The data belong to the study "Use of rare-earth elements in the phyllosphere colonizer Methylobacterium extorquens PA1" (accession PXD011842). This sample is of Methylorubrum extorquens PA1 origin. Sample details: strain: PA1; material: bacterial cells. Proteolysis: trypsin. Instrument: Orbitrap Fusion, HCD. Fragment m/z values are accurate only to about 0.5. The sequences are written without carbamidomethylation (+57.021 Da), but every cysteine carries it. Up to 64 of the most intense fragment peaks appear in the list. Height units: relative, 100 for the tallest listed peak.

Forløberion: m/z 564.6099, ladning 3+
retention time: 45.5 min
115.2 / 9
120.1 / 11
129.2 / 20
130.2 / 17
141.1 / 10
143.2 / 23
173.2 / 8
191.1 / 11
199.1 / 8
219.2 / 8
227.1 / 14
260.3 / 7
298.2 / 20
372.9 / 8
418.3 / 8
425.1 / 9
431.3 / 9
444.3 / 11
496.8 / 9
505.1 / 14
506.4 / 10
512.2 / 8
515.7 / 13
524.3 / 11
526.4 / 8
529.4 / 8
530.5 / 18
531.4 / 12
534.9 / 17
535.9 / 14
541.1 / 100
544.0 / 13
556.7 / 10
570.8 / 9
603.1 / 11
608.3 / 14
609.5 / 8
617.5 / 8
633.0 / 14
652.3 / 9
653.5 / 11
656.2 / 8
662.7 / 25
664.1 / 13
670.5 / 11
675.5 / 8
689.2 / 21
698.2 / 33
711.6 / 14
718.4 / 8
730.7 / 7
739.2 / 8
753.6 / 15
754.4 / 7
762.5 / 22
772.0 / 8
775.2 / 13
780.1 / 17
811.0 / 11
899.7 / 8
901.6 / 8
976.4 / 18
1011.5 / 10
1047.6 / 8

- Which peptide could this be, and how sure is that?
  APEAFEADLDKAEASK, high

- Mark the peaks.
  505.1 = y5 | 431.3 = y8 2+ | 976.4 = y9 | 1047.6 = y10 | 524.3 = y10 2+ | 662.7 = y12 2+ | 762.5 = y14 2+ | 811.0 = y15 2+ | 541.1 = y15 3+ | 298.2 = b3 | 530.5 = b10 2+ | 141.1 = a2 | 698.2 = y13 2+ or b7-H2O | 120.1 = imm F

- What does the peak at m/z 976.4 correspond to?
  mz=976.4; ion=y9; description=the last 9 residues (DLDKAEASK), charge 1+